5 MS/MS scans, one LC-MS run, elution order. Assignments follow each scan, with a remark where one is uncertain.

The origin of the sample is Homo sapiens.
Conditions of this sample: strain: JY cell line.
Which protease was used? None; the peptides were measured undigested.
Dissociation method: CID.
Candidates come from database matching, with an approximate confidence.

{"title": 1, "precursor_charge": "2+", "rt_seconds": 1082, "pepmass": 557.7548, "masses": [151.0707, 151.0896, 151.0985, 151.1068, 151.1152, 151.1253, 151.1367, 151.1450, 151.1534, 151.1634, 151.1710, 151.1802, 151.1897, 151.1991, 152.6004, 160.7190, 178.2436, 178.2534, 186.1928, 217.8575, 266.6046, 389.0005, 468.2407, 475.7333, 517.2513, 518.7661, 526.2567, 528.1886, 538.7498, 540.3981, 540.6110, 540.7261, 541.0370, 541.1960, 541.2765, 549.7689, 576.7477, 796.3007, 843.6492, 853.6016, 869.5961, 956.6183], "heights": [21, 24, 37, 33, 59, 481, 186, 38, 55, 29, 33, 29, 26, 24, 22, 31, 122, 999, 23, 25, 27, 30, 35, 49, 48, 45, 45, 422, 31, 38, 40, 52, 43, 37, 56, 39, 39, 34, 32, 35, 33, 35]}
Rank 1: no confident match

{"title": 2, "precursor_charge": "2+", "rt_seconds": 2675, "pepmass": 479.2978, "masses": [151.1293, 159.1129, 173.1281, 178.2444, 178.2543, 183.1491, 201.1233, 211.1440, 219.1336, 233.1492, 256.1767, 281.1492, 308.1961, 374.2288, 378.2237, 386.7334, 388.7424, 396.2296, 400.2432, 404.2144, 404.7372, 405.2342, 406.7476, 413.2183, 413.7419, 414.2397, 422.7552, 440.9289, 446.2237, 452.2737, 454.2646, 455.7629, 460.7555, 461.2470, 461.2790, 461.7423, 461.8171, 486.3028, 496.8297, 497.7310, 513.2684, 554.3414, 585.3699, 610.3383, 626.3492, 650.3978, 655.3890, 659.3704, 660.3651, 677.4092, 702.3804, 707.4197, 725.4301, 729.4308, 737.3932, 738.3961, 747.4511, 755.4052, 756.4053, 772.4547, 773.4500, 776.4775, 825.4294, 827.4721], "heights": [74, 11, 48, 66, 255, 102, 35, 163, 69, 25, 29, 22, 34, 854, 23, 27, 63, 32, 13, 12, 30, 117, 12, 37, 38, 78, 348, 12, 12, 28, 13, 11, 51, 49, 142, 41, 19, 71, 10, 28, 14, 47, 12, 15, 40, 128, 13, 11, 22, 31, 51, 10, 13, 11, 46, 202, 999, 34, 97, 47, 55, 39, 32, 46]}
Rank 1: LPQGVFGKL-(amid), probability 0.40 / LPPPRPPLA, probability 0.05 / something unlisted, probability 0.55
Peak identities, taking the likeliest candidate:
a2 183.1491
b2 211.1440
y7^2 374.2288
b8-H2O^2 405.2342
b8^2 414.2397
y8^2 422.7552
y7 747.4511
b8 827.4721

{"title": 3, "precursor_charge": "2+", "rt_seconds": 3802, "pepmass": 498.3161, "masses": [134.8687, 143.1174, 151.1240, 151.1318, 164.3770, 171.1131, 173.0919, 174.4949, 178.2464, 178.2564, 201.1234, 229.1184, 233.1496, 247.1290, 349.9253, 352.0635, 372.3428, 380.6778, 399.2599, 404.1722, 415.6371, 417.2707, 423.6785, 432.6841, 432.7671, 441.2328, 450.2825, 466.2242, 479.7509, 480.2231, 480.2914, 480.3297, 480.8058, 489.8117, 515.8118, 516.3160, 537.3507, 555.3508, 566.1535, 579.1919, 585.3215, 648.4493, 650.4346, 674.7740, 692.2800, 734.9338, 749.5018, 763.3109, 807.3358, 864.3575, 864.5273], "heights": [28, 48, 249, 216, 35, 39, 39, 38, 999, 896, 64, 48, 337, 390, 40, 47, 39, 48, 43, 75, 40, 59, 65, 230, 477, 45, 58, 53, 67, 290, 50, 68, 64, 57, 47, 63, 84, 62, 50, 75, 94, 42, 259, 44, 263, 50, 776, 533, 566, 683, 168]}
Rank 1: AVRLPIVDI, probability 0.45 / VPRAILVDL, probability 0.35 / something unlisted, probability 0.20
Peak identities, taking the likeliest candidate:
a2 143.1174
b2 171.1131
y2-H2O 229.1184
y2 247.1290
b8^2 432.7671
int(RLPI) 480.3297
b5 537.3507
b6 650.4346
b7 749.5018
b8 864.5273

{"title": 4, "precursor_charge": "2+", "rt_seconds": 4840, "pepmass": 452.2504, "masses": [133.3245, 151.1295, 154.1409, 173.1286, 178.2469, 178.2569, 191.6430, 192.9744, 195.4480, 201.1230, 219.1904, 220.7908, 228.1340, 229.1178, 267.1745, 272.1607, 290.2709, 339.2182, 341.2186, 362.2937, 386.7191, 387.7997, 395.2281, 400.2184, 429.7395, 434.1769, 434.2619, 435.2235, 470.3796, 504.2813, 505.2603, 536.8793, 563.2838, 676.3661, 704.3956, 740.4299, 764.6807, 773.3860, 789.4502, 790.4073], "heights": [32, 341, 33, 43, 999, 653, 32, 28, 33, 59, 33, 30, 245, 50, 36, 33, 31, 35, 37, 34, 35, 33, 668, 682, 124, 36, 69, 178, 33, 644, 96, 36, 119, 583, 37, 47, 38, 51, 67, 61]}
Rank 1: unknown

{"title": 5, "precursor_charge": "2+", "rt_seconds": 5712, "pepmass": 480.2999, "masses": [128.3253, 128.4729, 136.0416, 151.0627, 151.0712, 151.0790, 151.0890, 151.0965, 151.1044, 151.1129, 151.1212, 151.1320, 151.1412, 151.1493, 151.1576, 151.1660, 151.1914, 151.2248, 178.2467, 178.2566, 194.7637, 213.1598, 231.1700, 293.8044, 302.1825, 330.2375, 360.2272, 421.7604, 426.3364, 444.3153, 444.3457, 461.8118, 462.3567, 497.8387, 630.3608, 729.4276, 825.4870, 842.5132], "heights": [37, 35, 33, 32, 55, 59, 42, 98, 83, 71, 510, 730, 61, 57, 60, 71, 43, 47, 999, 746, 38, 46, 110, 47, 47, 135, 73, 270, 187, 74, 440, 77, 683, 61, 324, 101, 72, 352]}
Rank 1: VIVFGNVLV, probability 0.75 / something unlisted, probability 0.25
Peak identities:
b2 213.1598
y2 231.1700
y3 330.2375
b6 630.3608
b7 729.4276
b8-NH3 825.4870
b8 842.5132